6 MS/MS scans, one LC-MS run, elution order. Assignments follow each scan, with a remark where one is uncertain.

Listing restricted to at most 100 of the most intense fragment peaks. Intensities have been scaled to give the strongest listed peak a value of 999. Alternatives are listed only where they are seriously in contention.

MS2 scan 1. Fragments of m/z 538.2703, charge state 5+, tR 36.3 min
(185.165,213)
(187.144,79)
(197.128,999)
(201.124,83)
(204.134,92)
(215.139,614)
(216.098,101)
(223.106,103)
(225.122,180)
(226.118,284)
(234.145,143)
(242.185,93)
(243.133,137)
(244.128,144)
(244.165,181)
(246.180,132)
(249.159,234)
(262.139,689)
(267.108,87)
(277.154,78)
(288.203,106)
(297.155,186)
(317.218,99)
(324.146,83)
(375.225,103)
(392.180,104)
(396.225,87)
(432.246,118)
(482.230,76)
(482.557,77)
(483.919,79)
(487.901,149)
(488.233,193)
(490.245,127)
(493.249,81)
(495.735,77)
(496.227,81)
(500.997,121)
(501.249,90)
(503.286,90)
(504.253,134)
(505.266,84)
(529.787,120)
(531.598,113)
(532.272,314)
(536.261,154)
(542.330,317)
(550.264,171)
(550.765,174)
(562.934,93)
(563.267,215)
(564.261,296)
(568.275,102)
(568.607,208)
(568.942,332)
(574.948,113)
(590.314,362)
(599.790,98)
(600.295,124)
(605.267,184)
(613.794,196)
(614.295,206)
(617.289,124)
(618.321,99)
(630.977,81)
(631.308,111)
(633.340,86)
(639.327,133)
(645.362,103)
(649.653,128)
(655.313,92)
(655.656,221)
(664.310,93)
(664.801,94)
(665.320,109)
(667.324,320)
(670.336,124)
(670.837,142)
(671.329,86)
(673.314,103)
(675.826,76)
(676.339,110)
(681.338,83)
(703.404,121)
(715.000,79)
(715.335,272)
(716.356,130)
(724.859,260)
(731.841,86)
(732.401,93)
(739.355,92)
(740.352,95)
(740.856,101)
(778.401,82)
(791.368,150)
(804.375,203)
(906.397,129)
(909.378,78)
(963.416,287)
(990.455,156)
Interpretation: RFEAYHWHVIHEIDGHDPQAVK at M+3
Probability correct: 90%
Modifications: none; Calculated mass: 2683.3044 Da; Protein match: Transketolase 2 (tktB, P33570); Residues: 203-224; Stretches of unproven order: R1-A4, H11-G15, H16-D17, P18-Q19, V21-K22
Annotation: 246.180 is y2, 317.218 is y3, 542.330 is y5, 504.253 is b4, 667.324 is b5, 804.375 is b6, 990.455 is b7, 495.735 is b7++, 564.261 is b8++, 613.794 is b9++, 670.336 is b10++, 630.977 is b15+++, 715.000 is b17+++, 639.327 is a5, 614.295 is b9++ 13C, 631.308 is b15+++ 13C, 670.837 is b10++ 13C, 715.335 is b17+++ 13C

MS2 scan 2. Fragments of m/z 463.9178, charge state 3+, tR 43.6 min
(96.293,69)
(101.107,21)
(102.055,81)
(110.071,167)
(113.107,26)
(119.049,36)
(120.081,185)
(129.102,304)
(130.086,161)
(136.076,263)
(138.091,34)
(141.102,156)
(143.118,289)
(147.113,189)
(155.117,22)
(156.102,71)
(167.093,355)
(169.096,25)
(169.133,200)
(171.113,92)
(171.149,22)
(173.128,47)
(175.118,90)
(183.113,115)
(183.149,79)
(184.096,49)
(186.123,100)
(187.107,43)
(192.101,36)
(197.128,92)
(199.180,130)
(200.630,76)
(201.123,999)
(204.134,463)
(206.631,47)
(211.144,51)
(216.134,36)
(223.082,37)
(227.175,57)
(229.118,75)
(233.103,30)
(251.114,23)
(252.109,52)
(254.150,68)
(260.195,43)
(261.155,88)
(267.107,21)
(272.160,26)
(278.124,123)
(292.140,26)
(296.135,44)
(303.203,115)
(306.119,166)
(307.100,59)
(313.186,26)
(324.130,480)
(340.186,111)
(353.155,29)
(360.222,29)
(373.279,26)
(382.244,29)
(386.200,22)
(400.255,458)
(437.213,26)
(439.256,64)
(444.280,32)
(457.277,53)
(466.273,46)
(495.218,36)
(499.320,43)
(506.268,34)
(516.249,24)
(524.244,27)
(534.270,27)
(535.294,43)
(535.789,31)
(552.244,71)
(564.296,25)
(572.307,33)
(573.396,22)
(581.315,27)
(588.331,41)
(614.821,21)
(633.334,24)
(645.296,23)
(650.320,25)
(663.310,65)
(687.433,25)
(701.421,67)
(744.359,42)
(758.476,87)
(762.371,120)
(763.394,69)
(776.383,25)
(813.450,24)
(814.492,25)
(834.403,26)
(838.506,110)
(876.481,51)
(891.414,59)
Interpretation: DLEH[Carbamidomethyl]PIEVPVGK
Probability correct: 65%
Could also be: DLE[Carbamidomethyl]HPIEVPVGK (10%)
The doubt is over which residue is modified.
Annotation (top candidate): 147.113 is y1, 204.134 is y2, 303.203 is y3, 400.255 is y4, 200.630 is y4++, 499.320 is y5, 838.506 is y8, 581.315 is y10++, 229.118 is b2, 552.244 is b4, 762.371 is b6, 891.414 is b7, 129.102 is y1-H2O, 130.086 is y1-NH3, 186.123 is y2-H2O, 187.107 is y2-NH3, 382.244 is y4-H2O, 572.307 is y10-H2O++, 744.359 is b6-H2O, 437.213 is b7-H2O++, 201.123 is a2, 524.244 is a4, 254.150 is int. PVG, 340.186 is int. PIE, 439.256 is int. PIEV, 534.270 is int. LEH[Carbamidomethyl]P, 101.107 is K immonium, 102.055 is E immonium, 110.071 is H immonium

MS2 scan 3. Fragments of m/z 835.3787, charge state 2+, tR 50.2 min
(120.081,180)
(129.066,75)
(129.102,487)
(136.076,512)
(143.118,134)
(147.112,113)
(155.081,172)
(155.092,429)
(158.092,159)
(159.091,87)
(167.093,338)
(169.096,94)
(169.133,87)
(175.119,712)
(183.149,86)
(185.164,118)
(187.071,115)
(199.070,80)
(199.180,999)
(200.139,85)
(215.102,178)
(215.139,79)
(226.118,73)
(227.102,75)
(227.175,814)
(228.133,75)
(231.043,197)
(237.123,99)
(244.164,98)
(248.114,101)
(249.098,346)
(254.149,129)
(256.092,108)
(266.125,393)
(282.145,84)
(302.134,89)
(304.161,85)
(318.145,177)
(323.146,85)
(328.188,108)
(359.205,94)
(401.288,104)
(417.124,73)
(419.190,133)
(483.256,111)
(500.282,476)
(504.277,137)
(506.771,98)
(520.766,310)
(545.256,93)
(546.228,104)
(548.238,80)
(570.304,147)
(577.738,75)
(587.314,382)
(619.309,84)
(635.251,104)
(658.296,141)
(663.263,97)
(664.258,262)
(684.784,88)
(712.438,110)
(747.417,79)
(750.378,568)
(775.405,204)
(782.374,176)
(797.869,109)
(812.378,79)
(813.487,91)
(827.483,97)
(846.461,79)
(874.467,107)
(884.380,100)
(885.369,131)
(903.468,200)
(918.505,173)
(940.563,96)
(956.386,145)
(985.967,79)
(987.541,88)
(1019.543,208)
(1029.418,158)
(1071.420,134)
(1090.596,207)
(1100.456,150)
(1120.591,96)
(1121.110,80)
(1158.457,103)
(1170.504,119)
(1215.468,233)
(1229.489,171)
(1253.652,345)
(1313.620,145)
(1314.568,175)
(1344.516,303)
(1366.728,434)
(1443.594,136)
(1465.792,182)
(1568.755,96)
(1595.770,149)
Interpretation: LLVDAC[Glutathione]YSPVER
Probability correct: 90%
Modifications: glutathionylation on C6; Calculated mass: 1668.7487 Da; Error: -3.5 ppm; Protein match: DNA-directed RNA polymerase subunit alpha (rpoA, P0A7Z6); Residues: 171-182; Stretches of unproven order: P9-V10
Annotation: 175.119 is y1, 304.161 is y2, 500.282 is y4, 587.314 is y5, 750.378 is y6, 1158.457 is y7, 1229.489 is y8, 1344.516 is y9, 1443.594 is y10, 227.175 is b2, 158.092 is y1-NH3, 483.256 is y4-NH3, 199.180 is a2, 328.188 is int. LVD, 136.076 is Y immonium

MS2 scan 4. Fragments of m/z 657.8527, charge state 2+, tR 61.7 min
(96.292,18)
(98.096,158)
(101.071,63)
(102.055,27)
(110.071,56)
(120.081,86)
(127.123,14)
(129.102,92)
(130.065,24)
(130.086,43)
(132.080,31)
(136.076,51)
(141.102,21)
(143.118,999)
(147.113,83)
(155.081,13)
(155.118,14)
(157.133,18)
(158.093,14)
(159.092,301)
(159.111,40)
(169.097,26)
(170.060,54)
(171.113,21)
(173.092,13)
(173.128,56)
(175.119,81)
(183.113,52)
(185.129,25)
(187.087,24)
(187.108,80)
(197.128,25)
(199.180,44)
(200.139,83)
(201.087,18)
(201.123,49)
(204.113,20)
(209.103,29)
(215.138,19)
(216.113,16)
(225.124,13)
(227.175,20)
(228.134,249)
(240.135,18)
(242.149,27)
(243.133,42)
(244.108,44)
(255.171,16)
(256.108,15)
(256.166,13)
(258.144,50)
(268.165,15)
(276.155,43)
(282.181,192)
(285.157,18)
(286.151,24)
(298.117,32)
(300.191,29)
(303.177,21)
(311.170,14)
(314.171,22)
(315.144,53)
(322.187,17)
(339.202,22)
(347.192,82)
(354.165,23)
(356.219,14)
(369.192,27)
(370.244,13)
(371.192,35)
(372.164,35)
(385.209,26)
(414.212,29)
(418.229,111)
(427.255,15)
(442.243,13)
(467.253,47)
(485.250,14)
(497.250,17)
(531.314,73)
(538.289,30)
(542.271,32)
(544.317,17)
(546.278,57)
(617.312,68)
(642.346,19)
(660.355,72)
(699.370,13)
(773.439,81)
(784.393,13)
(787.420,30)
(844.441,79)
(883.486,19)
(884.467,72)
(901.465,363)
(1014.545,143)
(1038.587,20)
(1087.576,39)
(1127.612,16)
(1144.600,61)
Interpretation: [Carbamidomethyl]-IGWQLELAAEK
Probability correct: 90%
Modifications: carbamidomethylation on the N-terminus; Calculated mass: 1313.6980 Da; Error: -5.4 ppm; Protein match: Probable ketoamine kinase YniA (yniA, P58065); Residues: 152-162; Stretches of unproven order: none
Annotation: 147.113 is y1, 276.155 is y2, 347.192 is y3, 418.229 is y4, 531.314 is y5, 660.355 is y6, 773.439 is y7, 1087.576 is y9, 1144.600 is y10, 171.113 is b1, 228.134 is b2, 414.212 is b3, 542.271 is b4, 784.393 is b6, 129.102 is y1-H2O, 130.086 is y1-NH3, 258.144 is y2-H2O, 642.346 is y6-H2O, 883.486 is y8-H2O, 884.467 is y8-NH3, 442.243 is y8-H2O++, 143.118 is a1, 200.139 is a2, 157.133 is int. LA-CO, 173.092 is int. AE-CO, 185.129 is int. LA, 201.087 is int. AE, 215.138 is int. LE-CO, 216.113 is int. GW-CO, 225.124 is int. LE-H2O, 242.149 is int. QL, 243.133 is int. LE, 244.108 is int. GW, 256.166 is int. LAA, 314.171 is int. ELA, 315.144 is int. WQ, 356.219 is int. LEL, 371.192 is int. QLE, 372.164 is int. GWQ, 385.209 is int. ELAA, 427.255 is int. LELA, 485.250 is int. GWQL, 101.071 is Q immonium, 102.055 is E immonium, 159.092 is W immonium

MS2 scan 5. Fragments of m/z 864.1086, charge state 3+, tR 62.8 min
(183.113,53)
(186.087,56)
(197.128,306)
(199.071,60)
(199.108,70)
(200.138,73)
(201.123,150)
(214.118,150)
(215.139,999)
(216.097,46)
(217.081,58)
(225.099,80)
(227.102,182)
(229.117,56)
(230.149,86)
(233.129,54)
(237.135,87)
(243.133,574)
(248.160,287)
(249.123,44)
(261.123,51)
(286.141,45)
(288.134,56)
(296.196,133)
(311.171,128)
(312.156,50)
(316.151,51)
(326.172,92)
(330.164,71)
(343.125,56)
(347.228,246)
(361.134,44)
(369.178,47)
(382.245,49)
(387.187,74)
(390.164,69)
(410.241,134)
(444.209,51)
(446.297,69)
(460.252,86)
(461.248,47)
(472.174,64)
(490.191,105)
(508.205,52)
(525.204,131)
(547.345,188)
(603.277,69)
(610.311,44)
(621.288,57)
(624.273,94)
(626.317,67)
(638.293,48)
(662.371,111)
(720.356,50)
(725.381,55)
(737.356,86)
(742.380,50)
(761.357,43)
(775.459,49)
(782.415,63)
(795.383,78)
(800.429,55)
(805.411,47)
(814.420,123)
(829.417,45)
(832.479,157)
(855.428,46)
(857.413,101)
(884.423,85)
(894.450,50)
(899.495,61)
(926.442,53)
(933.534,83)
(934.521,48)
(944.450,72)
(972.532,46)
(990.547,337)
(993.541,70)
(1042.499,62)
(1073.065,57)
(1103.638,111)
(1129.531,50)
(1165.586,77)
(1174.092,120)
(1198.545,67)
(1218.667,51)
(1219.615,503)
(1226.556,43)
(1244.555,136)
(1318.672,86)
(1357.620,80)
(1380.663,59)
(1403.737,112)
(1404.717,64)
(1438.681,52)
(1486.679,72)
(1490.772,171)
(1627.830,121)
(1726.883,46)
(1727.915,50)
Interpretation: LESDGTFIVHSGGADIGTGLDTVVTK at M+1
Probability correct: 99%
Modifications: none; Calculated mass: 2588.2970 Da; Protein match: Probable hypoxanthine oxidase XdhD (xdhD, Q8XD64); Residues: 671-696; Stretches of unproven order: L1-E2, G5-I8, G12-A14, T25-K26
Annotation: 248.160 is y2, 347.228 is y3, 446.297 is y4, 547.345 is y5, 662.371 is y6, 775.459 is y7, 832.479 is y8, 933.534 is y9, 990.547 is y10, 1103.638 is y11, 1218.667 is y12, 1403.737 is y15, 1490.772 is y16, 1627.830 is y17, 814.420 is y17++, 1726.883 is y18, 1073.065 is y22++, 1174.092 is y24++, 243.133 is b2, 330.164 is b3, 1486.679 is b15, 230.149 is y2-H2O, 972.532 is y10-H2O, 805.411 is y17-H2O++, 1165.586 is y24-NH3++, 312.156 is b3-H2O, 215.139 is a2, 183.113 is int. TV-H2O, 186.087 is int. GGA, 199.071 is int. ES-H2O, 201.123 is int. TV, 216.097 is int. GTG, 217.081 is int. ES, 225.099 is int. HS, 229.117 is int. DI, 237.135 is int. VH, 249.123 is int. TF, 286.141 is int. DIG, 316.151 is int. DTV, 361.134 is int. SDGT, 387.187 is int. DIGT

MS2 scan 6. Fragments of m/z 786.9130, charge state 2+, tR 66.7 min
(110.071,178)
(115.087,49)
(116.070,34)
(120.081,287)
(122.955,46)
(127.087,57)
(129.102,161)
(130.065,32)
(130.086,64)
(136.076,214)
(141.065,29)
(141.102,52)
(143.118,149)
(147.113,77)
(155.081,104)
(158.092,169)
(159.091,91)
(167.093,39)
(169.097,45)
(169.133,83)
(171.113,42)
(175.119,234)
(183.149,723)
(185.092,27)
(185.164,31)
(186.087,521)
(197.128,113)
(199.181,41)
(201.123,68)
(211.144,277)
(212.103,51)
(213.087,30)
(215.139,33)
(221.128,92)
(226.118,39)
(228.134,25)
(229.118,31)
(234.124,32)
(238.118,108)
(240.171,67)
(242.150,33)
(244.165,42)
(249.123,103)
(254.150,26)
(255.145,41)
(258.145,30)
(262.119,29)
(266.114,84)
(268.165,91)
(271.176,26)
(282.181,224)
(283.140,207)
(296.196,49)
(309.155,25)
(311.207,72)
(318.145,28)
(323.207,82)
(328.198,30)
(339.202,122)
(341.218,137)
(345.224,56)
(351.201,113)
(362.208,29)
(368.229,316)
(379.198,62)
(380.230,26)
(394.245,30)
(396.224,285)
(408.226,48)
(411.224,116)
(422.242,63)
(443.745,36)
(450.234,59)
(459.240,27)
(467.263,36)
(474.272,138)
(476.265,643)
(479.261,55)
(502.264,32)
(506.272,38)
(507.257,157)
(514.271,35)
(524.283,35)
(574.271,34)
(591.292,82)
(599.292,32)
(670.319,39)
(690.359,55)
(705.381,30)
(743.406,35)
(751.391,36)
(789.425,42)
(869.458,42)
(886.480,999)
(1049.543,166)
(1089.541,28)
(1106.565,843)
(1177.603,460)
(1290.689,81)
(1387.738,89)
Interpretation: [Carbamidomethyl]-AGPLAGYPVVDMGIR
Probability correct: 45%
Annotation: 175.119 is y1, 345.224 is y3, 476.265 is y4, 591.292 is y5, 690.359 is y6, 789.425 is y7, 886.480 is y8, 443.745 is y8++, 1049.543 is y9, 1106.565 is y10, 1177.603 is y11, 1290.689 is y12, 1387.738 is y13, 186.087 is b2, 283.140 is b3, 396.224 is b4, 467.263 is b5, 524.283 is b6, 271.176 is y2-NH3, 328.198 is y3-NH3, 459.240 is y4-NH3, 574.271 is y5-NH3, 869.458 is y8-NH3, 1089.541 is y10-NH3, 506.272 is b6-H2O, 158.092 is a2, 255.145 is a3, 368.229 is a4, 127.087 is int. GP-CO, 143.118 is int. GI-CO, 155.081 is int. GP, 169.133 is int. PV-CO, 171.113 is int. GI, 183.149 is int. PL-CO, 197.128 is int. PV, 211.144 is int. PL, 242.150 is int. LAG, 268.165 is int. GPL, 282.181 is int. PLA, 296.196 is int. PVV, 318.145 is int. GYP, 339.202 is int. GPLA, 411.224 is int. PVVD, 502.264 is int. PLAGY, 136.076 is Y immonium

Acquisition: The sample under study is from Escherichia coli. Digestion of the proteins employed trypsin. Note that the data were acquired on Q Exactive with HCD fragmentation.